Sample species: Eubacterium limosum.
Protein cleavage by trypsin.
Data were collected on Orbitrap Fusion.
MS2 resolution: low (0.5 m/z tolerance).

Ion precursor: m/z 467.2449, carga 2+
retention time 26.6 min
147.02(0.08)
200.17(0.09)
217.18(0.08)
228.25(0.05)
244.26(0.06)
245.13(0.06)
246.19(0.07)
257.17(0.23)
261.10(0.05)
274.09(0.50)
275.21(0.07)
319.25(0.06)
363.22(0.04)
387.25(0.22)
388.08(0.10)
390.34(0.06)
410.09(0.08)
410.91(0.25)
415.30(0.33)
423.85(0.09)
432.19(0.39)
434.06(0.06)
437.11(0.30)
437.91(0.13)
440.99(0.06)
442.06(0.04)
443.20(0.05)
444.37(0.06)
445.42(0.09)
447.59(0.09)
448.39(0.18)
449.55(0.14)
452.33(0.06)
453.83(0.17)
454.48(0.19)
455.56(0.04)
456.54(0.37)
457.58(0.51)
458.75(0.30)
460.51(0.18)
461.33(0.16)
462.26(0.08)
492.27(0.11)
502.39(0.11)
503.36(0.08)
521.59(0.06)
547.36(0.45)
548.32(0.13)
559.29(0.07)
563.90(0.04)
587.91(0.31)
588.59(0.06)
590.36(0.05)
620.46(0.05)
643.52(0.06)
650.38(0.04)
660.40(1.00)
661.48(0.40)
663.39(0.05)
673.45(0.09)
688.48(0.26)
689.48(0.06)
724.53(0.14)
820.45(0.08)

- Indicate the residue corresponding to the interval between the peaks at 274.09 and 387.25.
  The difference is 113.16, which corresponds to leucine or isoleucine (L/I), residue mass 113.08.

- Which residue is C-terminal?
  Arginine, i.e. R.

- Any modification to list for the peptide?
  Yes. To report: carbamidomethylation on C2.

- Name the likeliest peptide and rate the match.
  IC(+57.02)IDISGR 99%

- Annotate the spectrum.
  246.19 -> a2, 274.09 -> b2, 319.25 -> y3, 387.25 -> b3, 410.91 -> y7^2+, 432.19 -> y4, 502.39 -> b4, 547.36 -> y5, 548.32 -> y5 M+1, 660.40 -> y6, 661.48 -> y6 M+1, 820.45 -> y7

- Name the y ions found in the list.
  y3, y4, y5, y6 and y7.

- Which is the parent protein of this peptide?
  Imidazoleglycerol-phosphate dehydratase (hisB, A0ABT5USD6), residues 105 to 112.